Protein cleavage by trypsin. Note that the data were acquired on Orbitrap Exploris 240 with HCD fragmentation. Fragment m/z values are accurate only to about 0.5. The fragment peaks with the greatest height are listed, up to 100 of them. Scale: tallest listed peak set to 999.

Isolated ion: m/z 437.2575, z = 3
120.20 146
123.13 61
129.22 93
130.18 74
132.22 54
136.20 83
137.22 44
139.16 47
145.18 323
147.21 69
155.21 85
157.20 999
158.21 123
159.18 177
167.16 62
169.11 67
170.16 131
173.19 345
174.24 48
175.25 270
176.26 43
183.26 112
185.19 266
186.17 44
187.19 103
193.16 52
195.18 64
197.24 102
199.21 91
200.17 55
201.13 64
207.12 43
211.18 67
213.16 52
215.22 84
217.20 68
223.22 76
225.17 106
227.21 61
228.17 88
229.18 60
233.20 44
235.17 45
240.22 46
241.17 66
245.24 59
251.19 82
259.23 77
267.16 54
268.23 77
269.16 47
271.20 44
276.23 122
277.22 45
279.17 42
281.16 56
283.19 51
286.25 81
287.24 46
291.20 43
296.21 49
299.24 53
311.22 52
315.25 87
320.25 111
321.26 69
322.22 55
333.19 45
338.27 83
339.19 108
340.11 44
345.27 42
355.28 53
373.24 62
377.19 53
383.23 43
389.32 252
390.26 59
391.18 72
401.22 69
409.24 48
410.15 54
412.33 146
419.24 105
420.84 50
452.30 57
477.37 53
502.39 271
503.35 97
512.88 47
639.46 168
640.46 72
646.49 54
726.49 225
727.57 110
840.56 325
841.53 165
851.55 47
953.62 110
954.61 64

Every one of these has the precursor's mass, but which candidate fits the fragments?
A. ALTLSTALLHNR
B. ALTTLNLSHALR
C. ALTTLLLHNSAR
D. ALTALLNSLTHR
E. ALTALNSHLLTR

Chosen: E (ALTALNSHLLTR).

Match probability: 99%
Labelled peaks:
a2 or y1-H2O 157.20
y7 840.56
y4 502.39
y1 175.25
b2 185.19
y3 389.32
y6 726.49
y5 639.46
y7 isotope 841.53
y2 276.23
y5++ 320.25
y6 isotope 727.57
y8 953.62
b4-H2O 339.19
y4 isotope 503.35
b3 286.25
b3-H2O 268.23
y2-NH3 259.23
y5 isotope 640.46
y8 isotope 954.61
b2-H2O 167.16
y3 isotope 390.26
y8++ 477.37
y7++ 420.84
y9++ 512.88